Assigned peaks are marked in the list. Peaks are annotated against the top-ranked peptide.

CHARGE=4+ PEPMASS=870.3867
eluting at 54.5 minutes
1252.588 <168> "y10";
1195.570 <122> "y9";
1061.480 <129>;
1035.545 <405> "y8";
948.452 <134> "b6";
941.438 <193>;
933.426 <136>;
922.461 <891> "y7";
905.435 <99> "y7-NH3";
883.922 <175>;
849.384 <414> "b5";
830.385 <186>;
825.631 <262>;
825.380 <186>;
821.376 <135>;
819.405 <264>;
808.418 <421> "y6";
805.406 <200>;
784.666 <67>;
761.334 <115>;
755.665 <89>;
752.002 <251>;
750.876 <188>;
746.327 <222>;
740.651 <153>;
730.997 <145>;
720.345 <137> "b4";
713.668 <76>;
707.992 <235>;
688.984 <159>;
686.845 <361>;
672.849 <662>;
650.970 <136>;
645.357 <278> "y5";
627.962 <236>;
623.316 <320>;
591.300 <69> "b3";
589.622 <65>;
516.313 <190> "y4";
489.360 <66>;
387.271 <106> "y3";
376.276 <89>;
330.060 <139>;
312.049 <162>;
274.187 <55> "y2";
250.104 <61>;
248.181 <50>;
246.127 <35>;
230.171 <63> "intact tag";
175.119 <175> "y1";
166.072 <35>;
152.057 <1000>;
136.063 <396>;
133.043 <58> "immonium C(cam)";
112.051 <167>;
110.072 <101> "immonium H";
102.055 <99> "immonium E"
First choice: [TMT6plex]-MTEEEVEM[Oxidation]LVAGHEDS[Phospho]NGC[Carbamidomethyl]INYEELVR
Confidence: firm
Also possible: none
PTMs: a TMT 6/10/11-plex tag on the N-terminus, oxidation on M8, phosphorylation on S16 and carbamidomethylation on C19 | Mass error: +5.7 ppm | Matched intensity: 35% | Backbone bonds with an ion: 14 of 26 | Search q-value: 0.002 | Protein match: Isoform Smooth muscle of Myosin light polypeptide 6 (MYL6, P60660-2) | Measured neutral mass: 3477.518 Da | Residues the ladder does not order: M1-E3, E7-N17

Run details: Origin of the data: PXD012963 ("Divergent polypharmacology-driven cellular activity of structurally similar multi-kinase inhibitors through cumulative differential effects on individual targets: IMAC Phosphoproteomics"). This one is from Homo sapiens. Conditions of this sample: strain: NCI-H1155; material: cells; health: lung cancer cell line; dose: 1 µM; time: 3 h; extract: IMAC phosphopeptide enrichment; tmt channels: DMSO vehicle, foretinib, cabozantinib (duplicates each). The proteins were cleaved with trypsin. Source instrument: Q Exactive.